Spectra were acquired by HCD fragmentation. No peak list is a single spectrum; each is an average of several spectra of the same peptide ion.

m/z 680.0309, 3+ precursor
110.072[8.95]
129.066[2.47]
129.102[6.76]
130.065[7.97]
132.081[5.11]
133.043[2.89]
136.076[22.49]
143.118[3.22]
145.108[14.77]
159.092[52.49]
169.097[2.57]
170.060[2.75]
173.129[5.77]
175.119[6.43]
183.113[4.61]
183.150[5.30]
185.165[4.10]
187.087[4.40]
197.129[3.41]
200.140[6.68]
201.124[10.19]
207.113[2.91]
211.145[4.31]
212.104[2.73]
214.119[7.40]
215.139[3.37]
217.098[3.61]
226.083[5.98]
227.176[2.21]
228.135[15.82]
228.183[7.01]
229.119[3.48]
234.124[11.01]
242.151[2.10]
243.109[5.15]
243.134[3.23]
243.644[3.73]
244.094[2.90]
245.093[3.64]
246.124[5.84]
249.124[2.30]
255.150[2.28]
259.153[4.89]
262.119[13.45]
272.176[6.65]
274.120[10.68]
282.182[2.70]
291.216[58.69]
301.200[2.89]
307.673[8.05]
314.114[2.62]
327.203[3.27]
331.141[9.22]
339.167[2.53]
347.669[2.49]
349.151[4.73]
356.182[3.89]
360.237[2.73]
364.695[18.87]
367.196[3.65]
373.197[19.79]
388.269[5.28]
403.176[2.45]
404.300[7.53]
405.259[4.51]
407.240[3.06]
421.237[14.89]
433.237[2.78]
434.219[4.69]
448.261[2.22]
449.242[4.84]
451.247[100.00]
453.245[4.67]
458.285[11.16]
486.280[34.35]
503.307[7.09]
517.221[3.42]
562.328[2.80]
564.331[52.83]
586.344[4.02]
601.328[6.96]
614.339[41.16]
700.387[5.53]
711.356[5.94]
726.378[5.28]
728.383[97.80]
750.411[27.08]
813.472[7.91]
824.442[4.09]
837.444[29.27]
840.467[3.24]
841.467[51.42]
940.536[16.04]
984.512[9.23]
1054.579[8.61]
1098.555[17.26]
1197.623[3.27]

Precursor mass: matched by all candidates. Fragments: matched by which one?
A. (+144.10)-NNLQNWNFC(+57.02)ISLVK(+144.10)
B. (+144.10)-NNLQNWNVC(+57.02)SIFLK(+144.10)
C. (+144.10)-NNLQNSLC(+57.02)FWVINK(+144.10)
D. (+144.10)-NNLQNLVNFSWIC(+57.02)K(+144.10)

(+144.10)-NNLQNLVNFSWIC(+57.02)K(+144.10) (D). How many b and y ions does each candidate match? 6 for A, 7 for B, 7 for C and 16 for D.

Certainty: confident
Assigned peaks: 133.043 [immonium C(cam)], 145.108 [intact tag], 159.092 [immonium W], 200.140 [NL-CO internal], 214.119 [VN internal], 228.135 [NL internal], 234.124 [NF-CO internal], 242.151 [LQ internal], 243.109 [QN internal], 246.124 [SW-CO internal], 259.153 [b1], 262.119 [NF internal], 274.120 [SW internal], 291.216 [y1], 327.203 [NLV internal], 331.141 [NFS-H2O internal], 349.151 [NFS internal], 367.196 [y4-NH3²⁺], 373.197 [b2], 433.237 [y2-H2O], 434.219 [y2-NH3], 451.247 [y2], 458.285 [a3], 486.280 [b3], 564.331 [y3], 586.344 [a4], 614.339 [b4], 700.387 [a5], 711.356 [b5-NH3], 728.383 [b5], 750.411 [y4], 813.472 [a6], 824.442 [b6-NH3], 837.444 [y5], 841.467 [b6], 940.536 [b7], 984.512 [y6], 1054.579 [b8], 1098.555 [y7], 1197.623 [y8]